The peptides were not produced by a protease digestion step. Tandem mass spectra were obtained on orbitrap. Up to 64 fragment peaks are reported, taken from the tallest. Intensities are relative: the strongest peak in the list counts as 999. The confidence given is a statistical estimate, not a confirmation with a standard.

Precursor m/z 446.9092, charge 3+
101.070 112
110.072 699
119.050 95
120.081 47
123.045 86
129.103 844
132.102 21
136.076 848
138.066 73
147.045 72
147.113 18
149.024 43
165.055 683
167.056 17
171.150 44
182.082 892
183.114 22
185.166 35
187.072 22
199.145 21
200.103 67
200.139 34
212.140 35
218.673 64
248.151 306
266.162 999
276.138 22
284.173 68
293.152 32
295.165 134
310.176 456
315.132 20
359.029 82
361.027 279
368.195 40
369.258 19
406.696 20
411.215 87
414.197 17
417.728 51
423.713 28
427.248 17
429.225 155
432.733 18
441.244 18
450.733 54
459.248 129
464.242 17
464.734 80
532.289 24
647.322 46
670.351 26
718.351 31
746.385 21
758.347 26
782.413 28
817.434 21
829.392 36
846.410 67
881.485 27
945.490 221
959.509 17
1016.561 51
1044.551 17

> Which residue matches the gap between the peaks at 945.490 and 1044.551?
The match is valine (V): gap 99.061, residue mass 99.068.

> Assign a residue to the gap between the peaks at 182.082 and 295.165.
Measured gap 113.083 versus residue mass 113.084: a match to leucine or isoleucine (L/I).

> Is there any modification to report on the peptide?
Yes, this peptide has oxidation on M2.

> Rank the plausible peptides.
1. KM[+15.9949]KQDAQVVLY | almost certain

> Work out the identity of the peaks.
101.070 immonium Q; 136.076 immonium Y; 182.082 y1; 212.140 b2-CH4SO; 276.138 b2; 295.165 y2; 315.132 int(QDA); 414.197 int(DAQV); 423.713 b7^2; 464.242 b8-H2O^2; 464.734 b8-NH3^2; 532.289 b4; 647.322 b5; 718.351 b6; 782.413 b7-CH4SO; 829.392 b7-NH3; 846.410 b7; 881.485 b8-CH4SO; 945.490 b8; 1016.561 a9; 1044.551 b9

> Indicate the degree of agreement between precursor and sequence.
Error +3.3 ppm vs. calculated m/z 446.9077.

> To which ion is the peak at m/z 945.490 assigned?
You are looking at b8 at m/z 945.490, which corresponds to the first 8 residues (KMKQDAQV), charge 1+.